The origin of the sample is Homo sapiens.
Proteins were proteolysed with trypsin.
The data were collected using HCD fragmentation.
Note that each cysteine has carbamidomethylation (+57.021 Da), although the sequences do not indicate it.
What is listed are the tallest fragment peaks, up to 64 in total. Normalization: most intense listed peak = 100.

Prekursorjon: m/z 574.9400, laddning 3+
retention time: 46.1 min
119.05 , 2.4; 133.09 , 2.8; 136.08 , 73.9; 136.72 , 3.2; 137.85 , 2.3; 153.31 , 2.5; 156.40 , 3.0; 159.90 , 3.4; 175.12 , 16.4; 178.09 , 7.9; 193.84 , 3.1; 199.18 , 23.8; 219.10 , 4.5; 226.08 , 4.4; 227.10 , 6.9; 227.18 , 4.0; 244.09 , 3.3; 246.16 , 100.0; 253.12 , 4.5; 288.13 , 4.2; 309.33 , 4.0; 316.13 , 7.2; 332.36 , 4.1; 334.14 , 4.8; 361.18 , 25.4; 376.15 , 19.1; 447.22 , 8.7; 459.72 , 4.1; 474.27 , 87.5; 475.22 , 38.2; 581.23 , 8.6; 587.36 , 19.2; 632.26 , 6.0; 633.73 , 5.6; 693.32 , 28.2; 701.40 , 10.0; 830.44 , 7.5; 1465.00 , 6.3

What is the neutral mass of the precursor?
Evaluating 3 × (m/z − 1.00728) gives 1721.798 Da.

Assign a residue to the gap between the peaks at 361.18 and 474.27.
Observed difference: 113.09. Matching residue: leucine or isoleucine (L/I). Residue mass: 113.08.

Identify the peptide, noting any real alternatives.
YSTWEPEENILDAR
Confidence in the match: 0.99

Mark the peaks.
y2 = 246.16, y4 = 474.27, immonium Y = 136.08, y3 = 361.18, int IL-CO = 199.18, y5 = 587.36, y1 = 175.12, y6 = 701.40, y7 = 830.44, int WE = 316.13, int EP = 227.10, b3-H2O = 334.14, int IL = 227.18

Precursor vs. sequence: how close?
Theory gives m/z 574.9372; the error is then +4.9 ppm.